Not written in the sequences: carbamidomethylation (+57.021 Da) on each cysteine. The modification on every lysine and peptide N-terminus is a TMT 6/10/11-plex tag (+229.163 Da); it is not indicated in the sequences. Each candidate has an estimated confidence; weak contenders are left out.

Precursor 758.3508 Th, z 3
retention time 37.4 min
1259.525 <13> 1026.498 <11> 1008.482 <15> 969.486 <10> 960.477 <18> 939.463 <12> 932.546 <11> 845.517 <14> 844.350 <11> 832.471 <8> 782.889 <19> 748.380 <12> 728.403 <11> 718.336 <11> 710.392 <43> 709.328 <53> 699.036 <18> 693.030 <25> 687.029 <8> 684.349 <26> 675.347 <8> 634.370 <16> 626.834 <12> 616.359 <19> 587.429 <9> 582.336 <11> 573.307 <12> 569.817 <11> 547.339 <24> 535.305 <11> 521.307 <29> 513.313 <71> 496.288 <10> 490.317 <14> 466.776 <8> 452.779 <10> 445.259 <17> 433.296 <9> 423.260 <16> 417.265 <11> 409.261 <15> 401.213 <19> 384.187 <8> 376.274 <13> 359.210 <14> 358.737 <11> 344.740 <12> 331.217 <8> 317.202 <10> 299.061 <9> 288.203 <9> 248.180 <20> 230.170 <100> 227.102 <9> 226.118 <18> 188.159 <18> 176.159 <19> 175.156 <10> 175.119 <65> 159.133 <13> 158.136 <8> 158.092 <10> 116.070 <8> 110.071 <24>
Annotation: 175.119 y1 +R, 288.203 y2 +I, 513.313 y4 +PQ, 587.429 b1 +K, 358.737 b2++ +E, 845.517 b3 +E, 423.260 b3++, 932.546 b4 +S, 466.776 b4++, 535.305 b5++ +H, 158.092 y1-NH3, 496.288 y4-NH3, 582.336 y5-H3PO4, 710.392 y6-H3PO4, 939.463 y8-H3PO4, 569.817 b6-H3PO4++, 626.834 b7-H3PO4++, 684.349 b8-H3PO4++, 748.380 b9-H3PO4++, 110.071 imm(H), 230.170 whole tag
Candidate: KEESHS[+79.9663]NDQS[+79.9663]PQIR (near certain)
Formula: C82[13C]8H149N25[15N]2O37P2 | Error: +0.6 ppm | Explained intensity: 44% | Backbone bonds with an ion: 8 of 13 | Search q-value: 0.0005 | From protein: Echinoderm microtubule-associated protein-like 4 (EML4, Q9HC35) | Residues: 129-142 | Species: Homo sapiens | Measured neutral mass: 2272.031 Da

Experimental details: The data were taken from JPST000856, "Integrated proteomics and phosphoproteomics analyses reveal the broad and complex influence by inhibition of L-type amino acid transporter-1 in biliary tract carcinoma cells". The sample material stems from Homo sapiens. Sample details: strain: KKU-213; material: biliary tract cancer cells; extract: IMAC phosphopeptide enrichment. Enzyme used for proteolysis: trypsin. Analysis was carried out on Q Exactive.